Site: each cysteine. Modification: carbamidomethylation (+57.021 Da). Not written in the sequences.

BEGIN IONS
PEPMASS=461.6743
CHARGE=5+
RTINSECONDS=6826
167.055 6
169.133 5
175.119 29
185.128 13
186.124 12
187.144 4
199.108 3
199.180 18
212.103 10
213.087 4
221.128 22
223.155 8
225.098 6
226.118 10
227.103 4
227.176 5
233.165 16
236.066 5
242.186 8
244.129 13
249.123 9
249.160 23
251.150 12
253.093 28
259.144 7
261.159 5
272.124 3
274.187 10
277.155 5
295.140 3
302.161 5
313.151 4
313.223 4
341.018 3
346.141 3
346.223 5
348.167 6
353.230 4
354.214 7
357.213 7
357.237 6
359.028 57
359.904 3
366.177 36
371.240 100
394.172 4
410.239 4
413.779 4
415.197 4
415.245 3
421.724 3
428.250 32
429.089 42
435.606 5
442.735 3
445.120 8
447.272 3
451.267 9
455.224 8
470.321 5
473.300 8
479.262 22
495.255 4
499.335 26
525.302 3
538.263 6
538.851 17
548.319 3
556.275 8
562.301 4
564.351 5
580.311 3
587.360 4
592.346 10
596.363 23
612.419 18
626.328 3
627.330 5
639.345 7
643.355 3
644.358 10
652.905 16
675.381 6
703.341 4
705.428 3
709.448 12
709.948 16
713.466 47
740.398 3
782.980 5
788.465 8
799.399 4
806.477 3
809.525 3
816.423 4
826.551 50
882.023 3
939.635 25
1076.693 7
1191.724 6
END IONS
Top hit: ALKDPNTFLIDHLLTLKPVR
Estimated confidence: secure
PTMs: none
Chemical formula: C107H178N28O28
Calculated mass: 2303.3365 Da
Mass error: -0.6 ppm
Cleavages seen: 18 of 19
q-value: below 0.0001
Organism: Dicentrarchus labrax
What each peak is: 175.119 y1 +R, 274.187 y2 +V, 371.240 y3 +P, 186.124 y3^2, 499.335 y4 +K, 612.419 y5 +L, 713.466 y6 +T, 357.237 y6^2, 826.551 y7 +L, 413.779 y7^2, 939.635 y8 +L, 470.321 y8^2, 1076.693 y9 +H, 538.851 y9^2, 1191.724 y10 +D, 596.363 y10^2, 652.905 y11^2 +I, 435.606 y11^3, 709.448 y12^2 +L, 473.300 y12^3, 782.980 y13^2 +F, 185.128 b2 +AL, 313.223 b3 +K, 428.250 b4 +D, 525.302 b5 +P, 639.345 b6 +N, 740.398 b7 +T, 353.230 y3-H2O, 354.214 y3-NH3, 809.525 y7-NH3, 587.360 y10-H2O^2, 410.239 b4-H2O, 548.319 b10-H2O^2, 199.180 internal LI-CO, 212.103 internal PN, 213.087 internal DP, 221.128 internal TF-CO, 223.155 internal HL-CO, 225.098 internal DH-CO, 227.176 internal LI, 233.165 internal FL-CO, 242.186 internal LK, 244.129 internal KD, 249.123 internal TF, 251.150 internal HL, 253.093 internal DH, 261.159 internal FL, 295.140 internal PNT-H2O, 313.151 internal PNT, 357.213 internal LKD, 366.177 internal IDH, 455.224 internal KDPN, 479.262 internal LIDH, 709.948 y12^2 isotope

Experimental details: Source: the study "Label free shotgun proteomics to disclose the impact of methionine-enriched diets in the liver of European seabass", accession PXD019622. Source organism: Dicentrarchus labrax. Cleaved with trypsin. Acquisition was done on Q Exactive.